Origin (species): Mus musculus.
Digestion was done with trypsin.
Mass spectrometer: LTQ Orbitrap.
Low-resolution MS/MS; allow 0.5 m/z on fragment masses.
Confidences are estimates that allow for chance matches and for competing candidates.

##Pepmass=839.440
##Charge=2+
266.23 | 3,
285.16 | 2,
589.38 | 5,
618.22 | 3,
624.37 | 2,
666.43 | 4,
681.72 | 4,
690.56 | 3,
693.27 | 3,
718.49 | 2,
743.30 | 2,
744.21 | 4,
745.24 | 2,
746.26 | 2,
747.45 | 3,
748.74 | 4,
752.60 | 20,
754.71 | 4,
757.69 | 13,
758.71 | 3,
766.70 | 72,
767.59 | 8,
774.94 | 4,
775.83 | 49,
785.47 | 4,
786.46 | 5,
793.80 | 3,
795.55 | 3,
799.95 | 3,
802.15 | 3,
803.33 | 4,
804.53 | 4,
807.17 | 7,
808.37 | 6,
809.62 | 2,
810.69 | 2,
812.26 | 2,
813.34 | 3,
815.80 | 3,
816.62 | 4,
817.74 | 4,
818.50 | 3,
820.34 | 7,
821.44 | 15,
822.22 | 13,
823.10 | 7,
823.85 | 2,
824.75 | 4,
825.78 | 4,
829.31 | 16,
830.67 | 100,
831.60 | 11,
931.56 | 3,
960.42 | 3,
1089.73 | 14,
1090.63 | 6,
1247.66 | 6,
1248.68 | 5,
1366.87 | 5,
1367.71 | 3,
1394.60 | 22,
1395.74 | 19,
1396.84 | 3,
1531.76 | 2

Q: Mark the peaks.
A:
589.38	y5
718.49	y6
931.56	y9
690.56	y12^2
618.22	b5
747.45	b6
804.53	b7
960.42	b9
1089.73	b10
1247.66	b12
1394.60	b13
1531.76	b14
766.70	b14^2
266.23	y2-18
786.46	b7-18
757.69	b14-18^2
830.67	precursor-18^2
1090.63	b10+i
1248.68	b12+i
1395.74	b13+i

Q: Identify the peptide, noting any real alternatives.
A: GLKYREGGVESAFHK
Conf.: 99%
Not ruled out: none close

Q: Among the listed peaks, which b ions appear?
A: b5, b6, b7, b9, b10, b12, b13 and b14.